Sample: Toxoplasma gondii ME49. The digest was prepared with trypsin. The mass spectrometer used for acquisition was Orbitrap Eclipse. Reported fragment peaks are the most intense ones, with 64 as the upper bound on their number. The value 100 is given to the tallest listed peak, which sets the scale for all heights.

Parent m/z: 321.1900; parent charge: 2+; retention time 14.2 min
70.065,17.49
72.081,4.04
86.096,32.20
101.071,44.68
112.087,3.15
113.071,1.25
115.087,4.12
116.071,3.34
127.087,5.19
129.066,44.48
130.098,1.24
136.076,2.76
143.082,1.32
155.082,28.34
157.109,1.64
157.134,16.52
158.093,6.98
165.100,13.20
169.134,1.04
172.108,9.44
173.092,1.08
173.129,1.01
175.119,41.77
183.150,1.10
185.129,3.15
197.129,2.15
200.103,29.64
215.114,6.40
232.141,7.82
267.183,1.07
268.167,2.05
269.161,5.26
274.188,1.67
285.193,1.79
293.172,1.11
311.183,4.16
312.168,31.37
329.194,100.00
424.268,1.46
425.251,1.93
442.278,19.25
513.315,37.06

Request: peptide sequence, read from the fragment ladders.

The 2+ precursor ion, m/z 321.1900, has neutral mass 640.365 Da.

y ions, from the C-terminus, starting at water plus a proton (19.018):
y1 175.119: +156.101 = R
y2 232.141: +57.022 = G
y3 329.194: +97.053 = P
y4 442.278: +113.084 = L/I
y5 513.315: +71.037 = A
From the last y ion to the whole peptide (MH+): 128.06 = maybe Q, or A + G; order not shown

b ions read from the N-terminal end; the starting point is a proton (1.007):
b? 129.066: +128.059 = maybe Q, or A + G; order not shown
b? 200.103: +71.037 = A

The steps fix [128.059]ALPGR, where a mass stands for residues that they leave open. L stands for leucine or isoleucine, which have the same mass.

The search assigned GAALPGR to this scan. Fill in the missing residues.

128.059: GA, 128.059 by calculation
The peptide's calculated mass is 640.366 Da.

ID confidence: 0.99
Annotated peaks:
mz,ion
175.12,y1
232.14,y2
329.19,y3
442.28,y4
513.32,y5
129.07,b2
200.10,b3
157.11,y1-H2O
158.09,y1-NH3
215.11,y2-NH3
311.18,y3-H2O
312.17,y3-NH3
424.27,y4-H2O
425.25,y4-NH3
101.07,a2
172.11,a3
115.09,int AA-CO
127.09,int PG-CO
143.08,int AA
155.08,int PG
157.13,int AL-CO
185.13,int AL
268.17,int LPG
70.07,immonium P
86.10,immonium L/I
112.09,immonium R-NH3